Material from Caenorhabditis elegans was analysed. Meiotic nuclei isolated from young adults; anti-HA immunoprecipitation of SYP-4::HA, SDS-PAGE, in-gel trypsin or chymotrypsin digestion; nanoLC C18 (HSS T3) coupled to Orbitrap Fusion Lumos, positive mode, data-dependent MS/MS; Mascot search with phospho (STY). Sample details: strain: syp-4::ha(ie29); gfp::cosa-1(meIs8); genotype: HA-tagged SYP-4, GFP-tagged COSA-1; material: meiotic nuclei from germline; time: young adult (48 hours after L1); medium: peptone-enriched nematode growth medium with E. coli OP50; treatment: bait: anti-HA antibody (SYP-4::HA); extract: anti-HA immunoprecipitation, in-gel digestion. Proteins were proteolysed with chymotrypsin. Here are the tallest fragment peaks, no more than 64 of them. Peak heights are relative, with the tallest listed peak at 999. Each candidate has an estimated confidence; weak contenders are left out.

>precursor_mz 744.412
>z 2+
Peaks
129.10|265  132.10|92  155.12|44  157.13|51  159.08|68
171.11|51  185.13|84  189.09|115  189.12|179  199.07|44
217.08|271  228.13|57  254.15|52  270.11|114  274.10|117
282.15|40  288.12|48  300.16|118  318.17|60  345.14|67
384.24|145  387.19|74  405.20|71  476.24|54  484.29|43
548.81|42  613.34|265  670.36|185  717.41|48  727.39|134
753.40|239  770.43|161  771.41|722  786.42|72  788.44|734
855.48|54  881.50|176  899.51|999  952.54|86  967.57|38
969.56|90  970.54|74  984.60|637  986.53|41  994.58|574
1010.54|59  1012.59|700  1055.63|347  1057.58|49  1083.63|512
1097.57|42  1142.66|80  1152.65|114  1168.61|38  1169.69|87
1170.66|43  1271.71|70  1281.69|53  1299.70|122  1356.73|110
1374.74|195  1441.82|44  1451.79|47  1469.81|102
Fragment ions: 132.10 y1 +L; 189.12 y2 +G; 318.17 y3 +E; 405.20 y4 +S; 476.24 y5 +A; 717.41 y7 +KI; 1374.74 y13; 228.13 b2 +IN; 384.24 b3 +R; 613.34 b5 +TQ; 670.36 b6 +G; 771.41 b7 +T; 899.51 b8 +K; 1012.59 b9 +I; 1083.63 b10 +A; 1170.66 b11 +S; 1299.70 b12 +E; 1356.73 b13 +G; 171.11 y2-H2O; 300.16 y3-H2O; 387.19 y4-H2O; 753.40 b7-H2O; 881.50 b8-H2O; 994.58 b9-H2O; 1152.65 b11-H2O; 1281.69 b12-H2O; 984.60 a9; 1055.63 a10; 1142.66 a11; 1271.71 a12; 157.13 internal IA-CO; 159.08 internal GT; 185.13 internal IA; 189.09 internal SE-CO; 199.07 internal SE-H2O; 217.08 internal SE; 270.11 internal ASE-H2O; 274.10 internal SEG; 288.12 internal ASE; 345.14 internal ASEG
Putative peptide: INRTQGTKIASEGL [99%]
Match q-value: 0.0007
Protein: Small ribosomal subunit protein eS1 (rps-3A, P48154)
Taxon: Caenorhabditis elegans
Measured neutral mass: 1486.809 Da
Order taken from the database: T4-Q5